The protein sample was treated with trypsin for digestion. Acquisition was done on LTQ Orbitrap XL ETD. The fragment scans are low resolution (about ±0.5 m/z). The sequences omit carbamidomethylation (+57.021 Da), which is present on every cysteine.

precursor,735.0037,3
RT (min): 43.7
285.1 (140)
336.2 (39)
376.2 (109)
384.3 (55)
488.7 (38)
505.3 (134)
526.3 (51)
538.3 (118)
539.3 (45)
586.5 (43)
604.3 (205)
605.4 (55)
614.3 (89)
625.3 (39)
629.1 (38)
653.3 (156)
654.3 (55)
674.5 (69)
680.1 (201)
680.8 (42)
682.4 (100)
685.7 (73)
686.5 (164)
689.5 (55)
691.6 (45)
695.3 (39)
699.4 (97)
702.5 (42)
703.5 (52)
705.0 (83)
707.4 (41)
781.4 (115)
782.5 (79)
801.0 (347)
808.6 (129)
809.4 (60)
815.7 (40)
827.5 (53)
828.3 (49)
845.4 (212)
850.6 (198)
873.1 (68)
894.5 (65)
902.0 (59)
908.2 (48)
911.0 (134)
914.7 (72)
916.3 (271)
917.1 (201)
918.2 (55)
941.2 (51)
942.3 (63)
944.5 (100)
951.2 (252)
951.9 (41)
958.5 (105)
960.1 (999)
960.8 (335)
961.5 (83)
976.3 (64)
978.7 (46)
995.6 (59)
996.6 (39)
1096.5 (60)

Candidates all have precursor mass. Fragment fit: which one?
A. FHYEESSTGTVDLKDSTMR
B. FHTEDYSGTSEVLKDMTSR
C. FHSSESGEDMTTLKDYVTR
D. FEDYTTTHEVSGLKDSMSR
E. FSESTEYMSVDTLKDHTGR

FHSSESGEDMTTLKDYVTR (C).

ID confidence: 0.99
Labelled peaks: 285.1 (b2), 488.7 (b9++), 538.3 (y4), 539.3 (y4 isotope), 614.3 (y10++), 653.3 (y5), 654.3 (y5 isotope), 781.4 (y6), 808.6 (y14++), 873.1 (y15++), 894.5 (y7), 916.3 (y16++), 960.1 (y17++), 976.3 (b9), 995.6 (y8), 996.6 (y8 isotope), 1096.5 (y9)